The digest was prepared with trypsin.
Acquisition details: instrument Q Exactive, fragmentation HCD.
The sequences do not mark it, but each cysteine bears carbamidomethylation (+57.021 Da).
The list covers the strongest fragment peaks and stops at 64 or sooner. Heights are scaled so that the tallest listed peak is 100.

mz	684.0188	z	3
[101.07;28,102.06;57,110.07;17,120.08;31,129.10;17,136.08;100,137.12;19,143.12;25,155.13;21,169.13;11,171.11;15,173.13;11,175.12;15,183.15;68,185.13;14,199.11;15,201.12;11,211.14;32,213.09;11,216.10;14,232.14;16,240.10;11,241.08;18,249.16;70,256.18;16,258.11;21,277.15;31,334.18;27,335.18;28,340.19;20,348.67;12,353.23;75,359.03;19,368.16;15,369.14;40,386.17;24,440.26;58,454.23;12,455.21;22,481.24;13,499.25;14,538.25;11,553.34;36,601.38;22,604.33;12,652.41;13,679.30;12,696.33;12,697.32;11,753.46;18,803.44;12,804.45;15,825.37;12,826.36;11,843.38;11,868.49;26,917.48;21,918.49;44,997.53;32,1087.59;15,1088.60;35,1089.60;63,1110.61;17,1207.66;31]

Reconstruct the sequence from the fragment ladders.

Neutral mass 2049.035 Da (precursor m/z 684.0188, 3+).

Reading from the C-terminal end, the y series starts at water plus a proton (19.018):
y1 155.13: +136.11 = K(+8.01)
y2 256.18: +101.05 = T
y3 353.23: +97.05 = P
y4 440.26: +87.03 = S
y5 553.34: +113.08 = L/I
y6 652.41: +99.07 = V
y7 753.46: +101.05 = T
y8 868.49: +115.03 = D
y9 997.53: +129.04 = E
y10 1110.61: +113.08 = L/I
y11 1207.66: +97.05 = P
MH+ - last y ion: 842.38 = an open gap

Take a proton (1.007) as the start and read the b series from the N-terminus:
b2 258.11: +257.10 = maybe A + W, or C(+57.02) + P, or E + Q; order not shown
b3 386.17: +128.06 = Q
b4 499.25: +113.08 = L/I
b(n) 843.38: +344.13 = an open gap

Partial sequence: (257.10 Da)QL(344.13 Da)PLEDTVLSPTK(+8.01). L is written for L/I.

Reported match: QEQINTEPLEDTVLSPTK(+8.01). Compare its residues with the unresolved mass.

QE accounts for the 257.10 gap (calc. 257.101).
NTE accounts for the 344.13 gap (calc. 344.133).
The peptide's calculated mass is 2049.036 Da.

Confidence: 99%
Identified fragments: 101.07 = a1 | 102.06 = immonium E | 137.12 = y1-H2O | 155.13 = y1 | 240.10 = b2-H2O | 241.08 = b2-NH3 | 256.18 = y2 | 258.11 = b2 | 340.19 = internal EPL | 353.23 = y3 | 368.16 = b3-H2O | 369.14 = b3-NH3 | 386.17 = b3 | 440.26 = y4 | 455.21 = internal PLED | 481.24 = b4-H2O | 499.25 = b4 | 553.34 = y5 | 604.33 = y11^2 | 652.41 = y6 | 696.33 = b6-H2O | 697.32 = b6-NH3 | 753.46 = y7 | 825.37 = b7-H2O | 826.36 = b7-NH3 | 843.38 = b7 | 868.49 = y8 | 997.53 = y9 | 1110.61 = y10 | 1207.66 = y11